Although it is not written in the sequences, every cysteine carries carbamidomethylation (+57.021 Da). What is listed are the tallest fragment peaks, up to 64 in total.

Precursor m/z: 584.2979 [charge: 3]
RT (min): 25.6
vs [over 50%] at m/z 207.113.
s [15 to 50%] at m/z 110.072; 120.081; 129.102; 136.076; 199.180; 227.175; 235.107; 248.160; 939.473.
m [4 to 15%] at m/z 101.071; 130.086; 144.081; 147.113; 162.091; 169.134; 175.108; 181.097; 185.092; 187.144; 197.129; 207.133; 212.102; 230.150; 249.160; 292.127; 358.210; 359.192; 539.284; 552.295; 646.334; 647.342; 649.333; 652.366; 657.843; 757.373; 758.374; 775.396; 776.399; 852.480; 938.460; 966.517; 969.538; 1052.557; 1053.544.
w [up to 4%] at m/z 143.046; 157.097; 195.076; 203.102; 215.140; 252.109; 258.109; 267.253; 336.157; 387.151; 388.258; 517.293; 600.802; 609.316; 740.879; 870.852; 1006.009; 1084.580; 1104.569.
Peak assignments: 101.071 -> Q immonium, 110.072 -> H immonium, 120.081 -> F immonium, 129.102 -> y1-18, 130.086 -> y1-17, 136.076 -> Y immonium, 147.113 -> y1, 175.108 -> internal-TT-28, 185.092 -> internal-TT-18, 199.180 -> internal-LI-28, 203.102 -> internal-TT, 207.113 -> a2, 212.102 -> internal-PN, 227.175 -> internal-LI, 230.150 -> y2-18, 235.107 -> b2, 248.160 -> y2, 252.109 -> internal-NH, 292.127 -> internal-YQ, 336.157 -> b3, 358.210 -> y3-18, 359.192 -> y3-17, 539.284 -> y4, 552.295 -> y9^2+, 600.802 -> y10-17^2+, 609.316 -> y10^2+, 649.333 -> y11-17^2+, 652.366 -> y5, 657.843 -> y11^2+, 852.480 -> y7, 966.517 -> y8
Rank 1: SFTTPNHNSLIYQTK
Est. probability: 99%
PTMs: none
Theoretical neutral mass: 1749.8686 Da
Bond coverage: 11 of 14
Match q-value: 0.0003
From protein: Galectin-3-binding protein (LG3BP, B5X3W8)
Organism: Salmo salar

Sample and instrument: The sample is from Salmo salar. Digestion enzyme: trypsin. The instrument in this experiment was Q Exactive; ions were fragmented by HCD.